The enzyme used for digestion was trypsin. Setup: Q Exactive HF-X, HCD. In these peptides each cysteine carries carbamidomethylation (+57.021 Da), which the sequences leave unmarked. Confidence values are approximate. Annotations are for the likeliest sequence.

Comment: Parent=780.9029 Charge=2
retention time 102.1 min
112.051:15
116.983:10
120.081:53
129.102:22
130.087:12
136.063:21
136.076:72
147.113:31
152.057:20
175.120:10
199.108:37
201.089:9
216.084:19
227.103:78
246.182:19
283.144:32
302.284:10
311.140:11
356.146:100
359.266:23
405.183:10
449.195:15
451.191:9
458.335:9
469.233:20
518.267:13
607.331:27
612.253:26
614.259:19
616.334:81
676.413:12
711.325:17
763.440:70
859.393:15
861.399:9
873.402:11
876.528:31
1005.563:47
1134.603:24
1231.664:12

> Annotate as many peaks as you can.
356.146 (internal PEE), 616.334 (y11++), 227.103 (internal PE), 763.440 (y7), 120.081 (imm(F)), 1005.563 (y9), 199.108 (internal PE-CO), 876.528 (y8), 147.113 (y1), 607.331 (y11-H2O++), 1134.603 (y10), 359.266 (y3), 129.102 (y1-H2O), 469.233 (internal PEEI), 246.182 (y2), 676.413 (y6), 130.087 (y1-NH3), 1231.664 (y11), 405.183 (internal SSMV), 458.335 (y4)

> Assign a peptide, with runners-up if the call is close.
#1 [Gln->pyro-Glu]-QFAPEEISSMVLVK (99%)

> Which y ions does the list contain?
y1, y2, y3, y4, y6, y7, y8, y9, y10 and y11.

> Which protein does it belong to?
Molecular chaperones HSP70/HSC70, HSP70 superfamily (HSP, D8LI58), residues 164 to 177.

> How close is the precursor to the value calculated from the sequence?
m/z calculated: 780.9025. Resulting error: +0.5 ppm.

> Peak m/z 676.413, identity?
It is y6 at m/z 676.413: the last 6 residues (SMVLVK), charge 1+.